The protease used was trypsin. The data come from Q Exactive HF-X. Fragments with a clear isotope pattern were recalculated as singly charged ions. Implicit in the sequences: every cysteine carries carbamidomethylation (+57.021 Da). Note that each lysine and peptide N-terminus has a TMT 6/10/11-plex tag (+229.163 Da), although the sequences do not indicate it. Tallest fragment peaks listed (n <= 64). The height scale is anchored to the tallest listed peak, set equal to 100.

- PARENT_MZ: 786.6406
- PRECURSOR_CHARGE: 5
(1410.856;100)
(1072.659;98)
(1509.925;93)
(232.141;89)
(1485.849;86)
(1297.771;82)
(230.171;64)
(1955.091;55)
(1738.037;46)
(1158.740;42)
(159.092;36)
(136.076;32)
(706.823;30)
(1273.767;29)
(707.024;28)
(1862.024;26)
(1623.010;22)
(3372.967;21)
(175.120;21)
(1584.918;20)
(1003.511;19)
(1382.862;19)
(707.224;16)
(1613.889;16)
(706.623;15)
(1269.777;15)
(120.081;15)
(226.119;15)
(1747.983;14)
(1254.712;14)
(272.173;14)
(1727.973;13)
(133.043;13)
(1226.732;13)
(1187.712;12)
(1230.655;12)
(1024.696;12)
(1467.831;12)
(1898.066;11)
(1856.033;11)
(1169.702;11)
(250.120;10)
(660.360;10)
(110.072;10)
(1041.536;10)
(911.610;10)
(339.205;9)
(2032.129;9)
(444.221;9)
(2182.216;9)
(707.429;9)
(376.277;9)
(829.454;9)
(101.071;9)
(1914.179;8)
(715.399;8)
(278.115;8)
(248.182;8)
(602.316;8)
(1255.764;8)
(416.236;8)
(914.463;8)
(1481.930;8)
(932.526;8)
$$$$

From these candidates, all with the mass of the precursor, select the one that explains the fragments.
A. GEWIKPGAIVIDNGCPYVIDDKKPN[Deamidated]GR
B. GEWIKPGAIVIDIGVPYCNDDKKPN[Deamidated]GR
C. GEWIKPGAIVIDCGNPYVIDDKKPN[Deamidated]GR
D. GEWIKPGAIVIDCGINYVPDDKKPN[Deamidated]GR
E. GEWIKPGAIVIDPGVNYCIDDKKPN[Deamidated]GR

Chosen: D (GEWIKPGAIVIDCGINYVPDDKKPN[Deamidated]GR).

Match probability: 99%
Interpreted peaks: 175.120 [y1]; 232.141 [y2]; 444.221 [y4]; 1158.740 [y6]; 1273.767 [y7]; 1485.849 [y9]; 1584.918 [y10]; 1747.983 [y11]; 1862.024 [y12]; 2032.129 [y14]; 416.236 [b2]; 602.316 [b3]; 715.399 [b4]; 1072.659 [b5]; 1169.702 [b6]; 1226.732 [b7]; 1297.771 [b8]; 1410.856 [b9]; 1509.925 [b10]; 1623.010 [b11]; 1738.037 [b12]; 1898.066 [b13]; 1955.091 [b14]; 2182.216 [b16]; 1255.764 [y7-H2O]; 1467.831 [y9-H2O]; 1269.777 [a8]; 1382.862 [a9]; 1481.930 [a10]; 226.119 [int. PGA]; 250.120 [int. NY-CO]; 278.115 [int. NY]; 339.205 [int. PGAI]; 133.043 [imm. C(cam)]; 136.076 [imm. Y]; 159.092 [imm. W]; 230.171 [whole tag]